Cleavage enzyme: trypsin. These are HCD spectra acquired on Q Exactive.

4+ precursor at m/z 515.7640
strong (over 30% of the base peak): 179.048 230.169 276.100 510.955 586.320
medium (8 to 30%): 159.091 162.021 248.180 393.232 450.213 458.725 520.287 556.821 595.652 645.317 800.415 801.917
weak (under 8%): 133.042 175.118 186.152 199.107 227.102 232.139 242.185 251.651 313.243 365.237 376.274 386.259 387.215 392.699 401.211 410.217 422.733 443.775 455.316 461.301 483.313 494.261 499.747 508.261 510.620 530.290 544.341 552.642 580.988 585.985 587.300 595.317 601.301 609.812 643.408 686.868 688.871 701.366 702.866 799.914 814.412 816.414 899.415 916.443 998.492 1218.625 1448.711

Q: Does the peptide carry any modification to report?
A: Yes, the peptide bears a TMT 6/10/11-plex tag on the N-terminus, a TMT 6/10/11-plex tag on K8 and carbamidomethylation on C12.

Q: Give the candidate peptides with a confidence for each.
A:
1. (tmt)-YHDRDVWK(tmt)PEPC(cam) (confident)

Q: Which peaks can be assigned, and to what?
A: 133.042 imm. C(cam); 159.091 imm. W; 179.048 y1; 199.107 int PE-28; 227.102 int PE; 230.169 intact tag; 276.100 y2; 365.237 a1; 392.699 b4-17^2; 393.232 b1; 401.211 b4^2; 450.213 b5-17^2; 455.316 int K(tmt)P; 458.725 b5^2; 499.747 b6-17^2; 508.261 b6^2; 520.287 b8^3; 530.290 b2; 544.341 int WK(tmt); 552.642 b9^3; 595.652 b10^3; 601.301 b7^2; 643.408 int VWK(tmt); 645.317 b3; 899.415 b5-17; 916.443 b5; 998.492 b6-17

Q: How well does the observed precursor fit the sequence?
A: Expected m/z 515.7661; deviation -4.0 ppm.

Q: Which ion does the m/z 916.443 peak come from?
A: At m/z 916.443 the ion is b5, which denotes the first 5 residues (YHDRD), charge 1+.

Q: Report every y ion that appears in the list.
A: y1 and y2.

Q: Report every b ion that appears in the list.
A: b1, b2, b3, b4, b5, b6, b7, b8, b9 and b10.